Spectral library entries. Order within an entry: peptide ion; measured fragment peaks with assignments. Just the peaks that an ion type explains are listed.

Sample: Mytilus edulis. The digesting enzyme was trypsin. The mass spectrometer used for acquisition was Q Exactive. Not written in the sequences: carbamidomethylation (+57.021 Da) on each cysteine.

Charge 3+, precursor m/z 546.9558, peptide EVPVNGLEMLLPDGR
[158.092]=4 [y1-NH3]
[169.133]=12 [internal VP-CO]
[175.118]=13 [y1]
[197.128]=4 [internal VP]
[201.123]=30 [a2]
[213.087]=4 [internal PD]
[222.613]=14 [y4++]
[229.118]=9 [b2]
[232.140]=80 [y2]
[285.154]=5 [internal NGL]
[311.170]=8 [internal PVN]
[347.166]=10 [y3]
[368.191]=11 [internal PVNG]
[414.198]=4 [internal NGLE]
[427.191]=13 [y4-NH3]
[444.219]=100 [y4]
[481.276]=5 [internal PVNGL]
[557.303]=40 [y5]
[578.292]=11 [b6-H2O]
[610.318]=28 [internal PVNGLE]
[670.386]=23 [y6]
[801.420]=16 [y7]
[930.463]=15 [y8]
Match confidence: 99%

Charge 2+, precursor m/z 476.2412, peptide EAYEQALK
[84.044]=14 [immonium E-H2O]
[84.081]=16 [immonium K-NH3]
[86.096]=13 [immonium L/I]
[101.071]=5 [immonium Q]
[102.055]=15 [a1]
[129.102]=16 [y1-H2O]
[130.086]=14 [y1-NH3]
[136.075]=100 [immonium Y]
[147.112]=24 [y1]
[173.091]=15 [a2]
[183.076]=10 [b2-H2O]
[200.102]=4 [internal QA]
[201.086]=4 [b2]
[240.096]=7 [internal EQ-H2O]
[258.107]=4 [internal EQ]
[260.195]=11 [y2]
[265.117]=6 [internal YE-CO]
[293.112]=10 [internal YE]
[311.133]=8 [internal EQA-H2O]
[329.143]=7 [internal EQA]
[331.233]=13 [y3]
[346.138]=4 [b3-H2O]
[421.171]=5 [internal YEQ]
[441.280]=5 [y4-H2O]
[442.266]=11 [y4-NH3]
[459.290]=12 [y4]
[492.206]=5 [internal AYEQ]
[570.322]=11 [y5-H2O]
[588.332]=23 [y5]
[751.395]=11 [y6]
Match confidence: 99%

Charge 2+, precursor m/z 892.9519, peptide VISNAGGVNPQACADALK
[129.102]=13 [y1-H2O]
[147.112]=9 [y1]
[185.164]=40 [a2]
[202.081]=11 [internal SN]
[213.159]=8 [b2]
[226.118]=7 [internal PQ]
[260.197]=7 [y2]
[273.118]=14 [internal SNA]
[297.152]=7 [internal PQA]
[643.250]=31 [internal PQACAD]
[677.326]=13 [y6]
[748.362]=31 [y7]
[876.430]=11 [y8]
[973.474]=100 [y9]
[1087.516]=40 [y10]
[1088.516]=41 [y10 13C]
[1186.579]=11 [y11]
[1243.609]=13 [y12]
[1300.624]=35 [y13]
[1301.637]=38 [y13 13C]
[1572.740]=11 [y16]
Match confidence: 99%

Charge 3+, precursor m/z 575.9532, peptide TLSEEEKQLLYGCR
[136.075]=15 [immonium Y]
[175.118]=11 [y1]
[187.144]=100 [a2]
[189.086]=10 [internal SE-CO]
[215.139]=19 [b2]
[217.081]=19 [internal SE]
[259.091]=7 [internal EE]
[346.124]=11 [internal SEE]
[375.144]=6 [y3-NH3]
[392.169]=25 [y3]
[475.162]=6 [internal SEEE]
[538.204]=6 [y4-NH3]
[555.233]=67 [y4]
[668.317]=46 [y5]
[747.850]=5 [y12-NH3++]
[756.360]=21 [y12++]
[781.400]=48 [y6]
[892.433]=14 [y7-NH3]
[909.458]=46 [y7]
[945.451]=9 [b8]
[1037.560]=13 [y8]
[1166.600]=8 [y9]
[1295.646]=5 [y10]
Match confidence: 99%

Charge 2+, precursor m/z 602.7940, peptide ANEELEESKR
[84.045]=10 [immonium E-H2O]
[84.081]=10 [immonium K-NH3]
[86.097]=22 [immonium L/I]
[102.055]=21 [immonium E]
[158.092]=11 [a2]
[169.061]=31 [b2-NH3]
[175.119]=43 [y1]
[186.087]=69 [b2]
[216.134]=7 [internal SK]
[241.081]=8 [internal EE-H2O]
[244.092]=18 [internal NE]
[259.092]=11 [internal EE]
[298.103]=23 [b3-NH3]
[303.213]=8 [y2]
[315.130]=21 [b3]
[373.138]=12 [internal NEE]
[381.210]=6 [y6++]
[390.246]=32 [y3]
[427.145]=12 [b4-NH3]
[436.727]=7 [y7-H2O++]
[444.171]=9 [b4]
[501.246]=13 [y8-H2O++]
[510.253]=7 [y8++]
[519.290]=44 [y4]
[567.276]=10 [y9++]
[594.281]=9 [prec-NH3++]
[630.321]=11 [y5-H2O]
[648.331]=89 [y5]
[761.414]=100 [y6]
[872.443]=16 [y7-H2O]
[890.457]=72 [y7]
[1001.488]=14 [y8-H2O]
[1019.500]=60 [y8]
Match confidence: 99%